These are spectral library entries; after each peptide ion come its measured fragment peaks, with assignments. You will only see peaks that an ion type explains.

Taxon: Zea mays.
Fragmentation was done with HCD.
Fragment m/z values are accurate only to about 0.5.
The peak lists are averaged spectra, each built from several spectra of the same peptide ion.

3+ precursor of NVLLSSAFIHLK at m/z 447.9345
129.09 31 y1-H2O
147.12 14 y1
186.17 100 a2
199.17 44 y3^2
214.13 26 b2
260.20 11 y2
327.16 10 b3
329.35 4 y5^2
365.13 11 y6^2
397.31 39 y3
510.40 29 y4
511.30 10 y4 isotope
657.49 25 y5
658.46 5 y5 isotope
728.52 28 y6
729.59 6 y6 isotope
815.54 21 y7
816.46 7 y7 isotope
902.61 54 y8
903.69 15 y8 isotope
1015.79 6 y9
Probability: 0.99

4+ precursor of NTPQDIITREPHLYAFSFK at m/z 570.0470
130.16 22 y1-NH3
136.00 43 Y immonium
147.14 44 y1
188.11 36 a2
199.20 21 b2-NH3
216.14 21 b2
294.24 20 y2
381.35 26 y3
507.05 19 y8^2
528.43 27 y4
555.45 47 y9^2
599.31 60 y5
600.22 25 y5 isotope
688.37 100 y17^3
748.58 30 y12^2
762.47 53 y6
805.11 43 y13^2
861.71 25 y14^2
875.62 44 y7 or b15^2
919.23 63 y15^2
983.27 32 y16^2
Probability: 0.99

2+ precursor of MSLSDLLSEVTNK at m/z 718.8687
191.16 37 a2
201.18 66 b2-H2O
219.15 46 b2
261.25 29 y2
314.29 55 b3-H2O
332.21 12 b3
362.27 54 y3
401.26 17 b4-H2O
461.32 36 y4
516.34 21 b5-H2O
534.39 14 b5
590.40 25 y5
629.39 14 b6-H2O
677.46 100 y6
678.43 25 y6 isotope
790.54 79 y7
791.56 23 y7 isotope
903.62 39 y8
904.66 11 y8 isotope
1018.62 46 y9
1019.68 13 y9 isotope
1105.64 88 y10
1106.70 35 y10 isotope
1218.71 24 y11
1305.81 22 y12
Probability: 0.99